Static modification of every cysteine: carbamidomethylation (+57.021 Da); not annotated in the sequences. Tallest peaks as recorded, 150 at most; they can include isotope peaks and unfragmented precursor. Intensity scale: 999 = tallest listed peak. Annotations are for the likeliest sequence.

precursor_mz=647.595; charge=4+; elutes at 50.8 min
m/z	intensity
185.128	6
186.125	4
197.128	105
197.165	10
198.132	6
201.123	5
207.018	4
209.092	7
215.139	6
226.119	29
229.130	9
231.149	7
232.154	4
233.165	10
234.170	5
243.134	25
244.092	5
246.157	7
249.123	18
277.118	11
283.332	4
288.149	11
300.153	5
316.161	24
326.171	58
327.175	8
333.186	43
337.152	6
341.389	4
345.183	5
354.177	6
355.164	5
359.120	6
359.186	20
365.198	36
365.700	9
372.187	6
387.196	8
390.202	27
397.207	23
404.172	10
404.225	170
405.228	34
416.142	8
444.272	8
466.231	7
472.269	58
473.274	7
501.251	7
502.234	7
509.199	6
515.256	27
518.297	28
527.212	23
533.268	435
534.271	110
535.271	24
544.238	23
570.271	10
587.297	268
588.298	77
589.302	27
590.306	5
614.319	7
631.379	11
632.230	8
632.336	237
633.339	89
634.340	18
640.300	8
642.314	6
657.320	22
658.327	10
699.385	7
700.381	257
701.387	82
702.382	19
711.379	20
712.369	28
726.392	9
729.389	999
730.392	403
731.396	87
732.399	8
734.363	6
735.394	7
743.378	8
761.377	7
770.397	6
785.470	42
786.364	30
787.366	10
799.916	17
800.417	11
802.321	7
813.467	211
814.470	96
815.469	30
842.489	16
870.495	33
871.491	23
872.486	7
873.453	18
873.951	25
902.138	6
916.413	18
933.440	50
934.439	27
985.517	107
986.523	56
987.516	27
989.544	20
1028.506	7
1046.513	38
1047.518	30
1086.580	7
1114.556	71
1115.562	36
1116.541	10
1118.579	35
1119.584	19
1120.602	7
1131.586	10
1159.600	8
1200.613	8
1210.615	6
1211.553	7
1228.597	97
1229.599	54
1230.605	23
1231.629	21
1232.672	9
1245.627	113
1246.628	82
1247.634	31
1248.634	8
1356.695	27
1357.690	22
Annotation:
y2	246.157
y3	333.186
y4	404.225
y5	533.268
y6	632.336
y7	729.389
y7(2+)	365.198
y9	989.544
y10	1118.579
b2	288.149
b3	359.186
b4	472.269
b5	587.297
b6	700.381
b7	813.467
b8	870.495
b9	985.517
b10	1114.556
b11	1228.597
b12	1356.695
b13(2+)	735.394
b14(2+)	799.916
b15(2+)	873.453
y2-NH3	229.130
y3-NH3	316.161
y4-NH3	387.196
y5-H2O	515.256
y7-H2O	711.379
y7-NH3	712.369
b5-NH3	570.271
b13-H2O(2+)	726.392
a4	444.272
a7	785.470
a8	842.489
AL internal	185.128
PV internal	197.128
IE-CO internal	215.139
IE internal	243.134
EN internal	244.092
EF-CO internal	249.123
EF internal	277.118
ALD internal	300.153
PVE internal	326.171
ENK-H2O internal	354.177
DEN internal	359.120
ENK internal	372.187
IEF internal	390.202
PVEA internal	397.207
GDEN internal	416.142
KIEF internal	518.297
PV internal iso1	198.132
PVE internal iso1	327.175
y7(2+) iso1	365.700
y4 iso1	405.228
b4 iso1	473.274
y5 iso1	534.271
y5 iso2	535.271
b5 iso1	588.298
b5 iso2	589.302
b5 iso3	590.306
y6 iso1	633.339
y6 iso2	634.340
b6 iso1	701.387
y7 iso1	730.392
y7 iso2	731.396
y7 iso3	732.399
b14(2+) iso1	800.417
b7 iso1	814.470
b7 iso2	815.469
b8 iso1	871.491
b15(2+) iso1	873.951
b9 iso1	986.523
b10 iso1	1115.562
y10 iso1	1119.584
b11 iso1	1229.599
b11 iso2	1230.605
b12 iso1	1357.690
Proposed peptide: RMALDLLGDENKIEFIPVEASAR
Chance of being right: 0.99
Competing matches: none in contention
Molecular formula: C113H187N31O36S
Theoretical neutral mass: 2586.3476 Da
Matched intensity: 85%
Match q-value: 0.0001
Observed mass: 2586.351 Da

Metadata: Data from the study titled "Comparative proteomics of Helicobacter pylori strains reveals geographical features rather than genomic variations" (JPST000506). Experimental condition: organism: Helicobacter pylori. Cleaved with trypsin.